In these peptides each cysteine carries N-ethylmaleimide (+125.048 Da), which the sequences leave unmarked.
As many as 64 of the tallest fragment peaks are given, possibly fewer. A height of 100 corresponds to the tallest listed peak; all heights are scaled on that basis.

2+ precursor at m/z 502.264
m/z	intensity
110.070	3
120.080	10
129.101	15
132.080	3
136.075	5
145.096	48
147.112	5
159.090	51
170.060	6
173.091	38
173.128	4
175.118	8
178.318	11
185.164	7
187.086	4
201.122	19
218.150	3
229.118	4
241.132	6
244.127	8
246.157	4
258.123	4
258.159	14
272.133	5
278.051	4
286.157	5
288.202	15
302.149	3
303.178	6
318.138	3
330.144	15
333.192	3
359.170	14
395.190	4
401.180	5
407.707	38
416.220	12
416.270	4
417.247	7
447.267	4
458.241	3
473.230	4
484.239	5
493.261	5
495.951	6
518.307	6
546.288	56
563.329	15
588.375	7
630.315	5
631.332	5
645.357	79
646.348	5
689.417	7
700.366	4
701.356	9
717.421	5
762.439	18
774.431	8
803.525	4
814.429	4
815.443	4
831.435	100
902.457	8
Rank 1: TAWVEELR (confidence 99%)
Molecular formula: C45H70N12O14
Monoisotopic mass: 1002.5134 Da
Bonds covered: 7 of 7
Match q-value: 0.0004
Peak annotations:
110.070	3	unassigned
120.080	10	unassigned
129.101	15	unassigned
132.080	3	unassigned
136.075	5	unassigned
145.096	48	a2
147.112	5	unassigned
159.090	51	Imm-W
170.060	6	unassigned
173.091	38	b2
173.128	4	unassigned
175.118	8	y1
178.318	11	unassigned
185.164	7	unassigned
187.086	4	unassigned
201.122	19	internal-VE-CO
218.150	3	unassigned
229.118	4	internal-VE
241.132	6	unassigned
244.127	8	unassigned
246.157	4	unassigned
258.123	4	internal-AW
258.159	14	unassigned
272.133	5	unassigned
278.051	4	unassigned
286.157	5	unassigned
288.202	15	y2
302.149	3	unassigned
303.178	6	unassigned
318.138	3	unassigned
330.144	15	unassigned
333.192	3	unassigned
359.170	14	b3
395.190	4	unassigned
401.180	5	unassigned
407.707	38	y6-NH3++
416.220	12	y6++
416.270	4	unassigned
417.247	7	y3
447.267	4	unassigned
458.241	3	b4
473.230	4	unassigned
484.239	5	unassigned
493.261	5	precursor-H2O++
495.951	6	unassigned
518.307	6	unassigned
546.288	56	y4
563.329	15	unassigned
588.375	7	unassigned
630.315	5	unassigned
631.332	5	unassigned
645.357	79	y5
646.348	5	unassigned
689.417	7	unassigned
700.366	4	unassigned
701.356	9	unassigned
717.421	5	unassigned
762.439	18	unassigned
774.431	8	unassigned
803.525	4	unassigned
814.429	4	unassigned
815.443	4	unassigned
831.435	100	y6
902.457	8	y7

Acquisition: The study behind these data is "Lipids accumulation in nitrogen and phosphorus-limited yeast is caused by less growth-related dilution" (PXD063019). The study's record names Yarrowia lipolytica and Rhodotorula toruloides. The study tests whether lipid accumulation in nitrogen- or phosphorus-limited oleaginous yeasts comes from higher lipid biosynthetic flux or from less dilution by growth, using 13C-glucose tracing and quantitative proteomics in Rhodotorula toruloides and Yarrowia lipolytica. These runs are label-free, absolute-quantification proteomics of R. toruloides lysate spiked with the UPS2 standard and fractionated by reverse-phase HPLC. Sample details: strain: IFO0880; material: cells; method: label-free data-dependent acquisition, Orbitrap Fusion Lumos. Cleavage enzyme: trypsin. Fragmentation was carried out by HCD.